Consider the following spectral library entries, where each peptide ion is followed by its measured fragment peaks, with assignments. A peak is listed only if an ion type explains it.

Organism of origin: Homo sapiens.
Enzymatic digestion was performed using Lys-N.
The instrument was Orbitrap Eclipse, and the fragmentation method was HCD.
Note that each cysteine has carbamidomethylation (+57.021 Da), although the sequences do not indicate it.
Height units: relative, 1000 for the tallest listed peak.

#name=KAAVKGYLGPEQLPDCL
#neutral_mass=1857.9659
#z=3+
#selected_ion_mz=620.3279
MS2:
MZ 132.102 INT 551 (y1)
MZ 133.042 INT 820 (immonium C(cam))
MZ 136.075 INT 310 (immonium Y)
MZ 274.119 INT 238 (y2-H2O)
MZ 284.125 INT 164 (internal GPE)
MZ 292.131 INT 1000 (y2)
MZ 355.160 INT 370 (internal PEQ)
MZ 370.242 INT 357 (b4)
MZ 373.116 INT 521 (internal PDC)
MZ 407.157 INT 258 (y3)
MZ 486.200 INT 304 (y4-H2O)
MZ 504.210 INT 956 (y4)
MZ 557.818 INT 404 (b11++)
MZ 612.838 INT 181 (b12-H2O++)
MZ 613.338 INT 251 (b12-NH3++)
MZ 669.371 INT 187 (b13-H2O++)
MZ 669.881 INT 165 (b13-NH3++)
MZ 678.384 INT 501 (b13++)
MZ 718.421 INT 203 (b7)
MZ 831.499 INT 421 (b8)
MZ 888.532 INT 363 (b9)
MZ 1114.606 INT 373 (b11)
MZ 1242.683 INT 285 (b12)
MZ 1355.761 INT 158 (b13)
$$$$
Estimated probability: 0.99

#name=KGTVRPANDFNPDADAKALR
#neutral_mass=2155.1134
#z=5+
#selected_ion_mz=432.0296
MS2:
MZ 120.081 INT 1000 (immonium F)
MZ 279.690 INT 271 (y5++)
MZ 288.204 INT 83 (y2)
MZ 319.511 INT 170 (y9+++)
MZ 359.239 INT 323 (y3)
MZ 399.149 INT 113 (internal PDAD)
MZ 412.742 INT 168 (b8++)
MZ 430.232 INT 102 (y8++)
MZ 461.743 INT 274 (b9-NH3++)
MZ 470.255 INT 751 (b9++)
MZ 478.760 INT 653 (y9++)
MZ 487.334 INT 119 (y4)
MZ 535.784 INT 132 (y10++)
MZ 543.786 INT 108 (b10++)
MZ 558.367 INT 108 (y5)
MZ 744.435 INT 173 (y7)
MZ 859.461 INT 155 (y8)
MZ 939.500 INT 88 (b9)
$$$$
Estimated probability: 0.99

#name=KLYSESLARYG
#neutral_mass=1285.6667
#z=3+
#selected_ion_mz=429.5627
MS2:
MZ 136.075 INT 139 (immonium Y)
MZ 173.127 INT 153 (internal SL-CO)
MZ 199.071 INT 31 (internal SE-H2O)
MZ 201.123 INT 51 (internal SL)
MZ 217.081 INT 34 (internal SE)
MZ 228.145 INT 45 (internal AR)
MZ 239.102 INT 47 (y2)
MZ 290.165 INT 40 (y5++)
MZ 378.179 INT 45 (y3-NH3)
MZ 387.241 INT 31 (b3-H2O)
MZ 395.203 INT 92 (y3)
MZ 405.249 INT 60 (b3)
MZ 464.285 INT 31 (a4)
MZ 466.240 INT 1000 (y4)
MZ 474.271 INT 116 (b4-H2O)
MZ 492.282 INT 125 (b4)
MZ 579.324 INT 324 (y5)
MZ 603.316 INT 41 (b5-H2O)
MZ 621.322 INT 111 (b5)
MZ 666.357 INT 248 (y6)
MZ 690.348 INT 91 (b6-H2O)
MZ 708.355 INT 115 (b6)
$$$$
Estimated probability: 0.99